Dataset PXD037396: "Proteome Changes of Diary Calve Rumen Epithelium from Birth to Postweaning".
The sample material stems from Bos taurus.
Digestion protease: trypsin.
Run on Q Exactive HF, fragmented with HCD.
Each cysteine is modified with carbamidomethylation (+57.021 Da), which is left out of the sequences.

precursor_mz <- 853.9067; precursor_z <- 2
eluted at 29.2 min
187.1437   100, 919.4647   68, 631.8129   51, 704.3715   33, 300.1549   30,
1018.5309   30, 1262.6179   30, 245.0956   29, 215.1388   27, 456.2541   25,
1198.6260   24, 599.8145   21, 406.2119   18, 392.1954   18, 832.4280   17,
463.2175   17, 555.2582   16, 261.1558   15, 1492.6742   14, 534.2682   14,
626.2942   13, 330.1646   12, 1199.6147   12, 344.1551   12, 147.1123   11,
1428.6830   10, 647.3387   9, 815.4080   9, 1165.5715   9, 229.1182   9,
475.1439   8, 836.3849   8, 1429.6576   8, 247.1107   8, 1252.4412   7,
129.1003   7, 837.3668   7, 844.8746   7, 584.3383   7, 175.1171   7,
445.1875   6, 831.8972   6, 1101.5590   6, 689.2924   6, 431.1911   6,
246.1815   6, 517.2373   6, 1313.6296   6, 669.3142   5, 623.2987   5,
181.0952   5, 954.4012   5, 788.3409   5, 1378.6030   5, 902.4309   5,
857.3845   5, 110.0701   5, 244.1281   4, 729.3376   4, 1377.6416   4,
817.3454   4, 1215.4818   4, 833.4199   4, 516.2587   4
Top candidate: TIDDPM[Oxidation]VSQGLQCVK
Confidence in the match: 99%
Mods: oxidation on M6; Chemical formula: C70H119N19O26S2; Mass error: -1.6 ppm; Intensity explained: 67%; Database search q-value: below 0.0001; Observed mass: 1705.799 Da
Ions assigned:
187.1437  a2
919.4647  y8
631.8129  y11 2+
704.3715  y6
1018.5309  y9
1262.6179  y11
245.0956  int PM[Oxidation]
215.1388  b2
1198.6260  y11-CH4SO
599.8145  y11-CH4SO 2+
406.2119  y3
832.4280  y7
1492.6742  y13
534.2682  y4
330.1646  b3
147.1123  y1
815.4080  y7-NH3
1165.5715  y10
229.1182  int ID
475.1439  int DDPM[Oxidation]
247.1107  int M[Oxidation]V
129.1003  y1-H2O
445.1875  b4
431.1911  int PM[Oxidation]VS
246.1815  y2
517.2373  y4-NH3
623.2987  y11-NH3 2+
788.3409  b7
902.4309  y8-NH3
1377.6416  y12
516.2587  y4-H2O